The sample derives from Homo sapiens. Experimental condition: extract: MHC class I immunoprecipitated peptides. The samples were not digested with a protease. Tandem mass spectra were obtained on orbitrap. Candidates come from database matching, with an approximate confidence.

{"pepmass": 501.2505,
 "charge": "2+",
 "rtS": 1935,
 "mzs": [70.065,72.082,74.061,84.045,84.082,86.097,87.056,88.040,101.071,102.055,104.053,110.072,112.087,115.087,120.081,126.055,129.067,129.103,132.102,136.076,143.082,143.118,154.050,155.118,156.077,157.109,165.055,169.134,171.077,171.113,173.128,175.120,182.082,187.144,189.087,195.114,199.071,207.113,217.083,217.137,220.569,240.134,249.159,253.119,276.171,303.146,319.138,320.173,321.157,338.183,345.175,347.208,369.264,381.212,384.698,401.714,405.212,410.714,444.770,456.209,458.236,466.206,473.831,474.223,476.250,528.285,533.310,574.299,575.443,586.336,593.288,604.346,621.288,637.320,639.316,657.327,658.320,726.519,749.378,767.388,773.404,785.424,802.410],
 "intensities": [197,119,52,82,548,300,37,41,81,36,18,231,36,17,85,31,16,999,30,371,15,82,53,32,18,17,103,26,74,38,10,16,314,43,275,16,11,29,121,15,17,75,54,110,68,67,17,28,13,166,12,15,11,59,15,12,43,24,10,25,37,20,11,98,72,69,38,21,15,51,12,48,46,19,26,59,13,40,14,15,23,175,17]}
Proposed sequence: SEKEFKAY [very high]
Modifications: none; Chemical formula: C46H68N10O15; Cleavages seen: 6 of 7; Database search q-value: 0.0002; From protein: Chromodomain-helicase-DNA-binding protein 4 (CHD4, Q14839); Position in protein: 1452-1459; Organism: Homo sapiens; Residues whose order the peaks leave open: S1-E2
Peaks accounted for:
- 182.082: y1
- 253.119: y2
- 381.212: y3
- 528.285: y4
- 657.327: y5
- 785.424: y6
- 217.083: b2
- 345.175: b3
- 474.223: b4
- 621.288: b5
- 749.378: b6
- 410.714: b7^2
- 639.316: y5-H2O
- 384.698: y6-NH3^2
- 199.071: b2-H2O
- 456.209: b4-H2O
- 802.410: b7-H2O
- 401.714: b7-H2O^2
- 189.087: a2
- 347.208: internal FKA
- 405.212: internal KEF
- 476.250: internal EFKA
- 533.310: internal KEFK
- 84.045: immonium E-H2O
- 84.082: immonium K-NH3
- 102.055: immonium E
- 120.081: immonium F
- 136.076: immonium Y